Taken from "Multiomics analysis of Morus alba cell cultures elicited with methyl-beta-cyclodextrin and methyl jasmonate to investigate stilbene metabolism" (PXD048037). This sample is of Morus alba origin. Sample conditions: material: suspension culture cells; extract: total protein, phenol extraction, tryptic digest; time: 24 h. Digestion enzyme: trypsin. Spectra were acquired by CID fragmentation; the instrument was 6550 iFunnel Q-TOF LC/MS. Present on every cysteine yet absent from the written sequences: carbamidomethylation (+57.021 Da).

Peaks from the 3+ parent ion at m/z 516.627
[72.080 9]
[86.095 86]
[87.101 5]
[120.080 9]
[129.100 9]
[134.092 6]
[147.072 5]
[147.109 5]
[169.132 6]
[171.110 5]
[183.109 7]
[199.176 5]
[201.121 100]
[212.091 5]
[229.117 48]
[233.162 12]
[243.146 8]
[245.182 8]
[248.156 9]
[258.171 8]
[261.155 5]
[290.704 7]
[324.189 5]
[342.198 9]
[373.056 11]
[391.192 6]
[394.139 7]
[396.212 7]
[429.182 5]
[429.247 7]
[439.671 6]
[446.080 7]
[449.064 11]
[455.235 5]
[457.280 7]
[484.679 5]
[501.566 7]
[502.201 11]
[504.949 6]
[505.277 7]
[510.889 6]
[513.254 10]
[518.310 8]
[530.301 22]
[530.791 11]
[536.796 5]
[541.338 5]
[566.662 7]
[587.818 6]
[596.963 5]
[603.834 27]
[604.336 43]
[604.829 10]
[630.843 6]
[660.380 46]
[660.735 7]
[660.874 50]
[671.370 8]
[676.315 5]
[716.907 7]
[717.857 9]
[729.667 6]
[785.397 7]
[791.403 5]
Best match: DLLFIRPDAVFNK
Chance of being right: 90%
Calculated monoisotopic mass: 1546.8508 Da
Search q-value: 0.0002
Protein match: glucose-6-phosphate 1-epimerase (L484_014599, W9R906)
Interpreted peaks:
[72.080 9] <immonium V>
[86.095 86] <immonium L/I>
[87.101 5] <unassigned>
[120.080 9] <immonium F>
[129.100 9] <unassigned>
[134.092 6] <unassigned>
[147.072 5] <unassigned>
[147.109 5] <unassigned>
[169.132 6] <unassigned>
[171.110 5] <unassigned>
[183.109 7] <unassigned>
[199.176 5] <unassigned>
[201.121 100] <a2>
[212.091 5] <unassigned>
[229.117 48] <b2>
[233.162 12] <unassigned>
[243.146 8] <y2-H2O>
[245.182 8] <unassigned>
[248.156 9] <unassigned>
[258.171 8] <unassigned>
[261.155 5] <y2>
[290.704 7] <unassigned>
[324.189 5] <b3-H2O>
[342.198 9] <b3>
[373.056 11] <unassigned>
[391.192 6] <y3-NH3>
[394.139 7] <unassigned>
[396.212 7] <unassigned>
[429.182 5] <unassigned>
[429.247 7] <unassigned>
[439.671 6] <unassigned>
[446.080 7] <unassigned>
[449.064 11] <unassigned>
[455.235 5] <unassigned>
[457.280 7] <unassigned>
[484.679 5] <unassigned>
[501.566 7] <unassigned>
[502.201 11] <unassigned>
[504.949 6] <unassigned>
[505.277 7] <unassigned>
[510.889 6] <unassigned>
[513.254 10] <unassigned>
[518.310 8] <unassigned>
[530.301 22] <y9++>
[530.791 11] <unassigned>
[536.796 5] <unassigned>
[541.338 5] <unassigned>
[566.662 7] <unassigned>
[587.818 6] <unassigned>
[596.963 5] <unassigned>
[603.834 27] <y10++>
[604.336 43] <unassigned>
[604.829 10] <unassigned>
[630.843 6] <unassigned>
[660.380 46] <y11++>
[660.735 7] <unassigned>
[660.874 50] <unassigned>
[671.370 8] <unassigned>
[676.315 5] <unassigned>
[716.907 7] <y12++>
[717.857 9] <unassigned>
[729.667 6] <unassigned>
[785.397 7] <unassigned>
[791.403 5] <unassigned>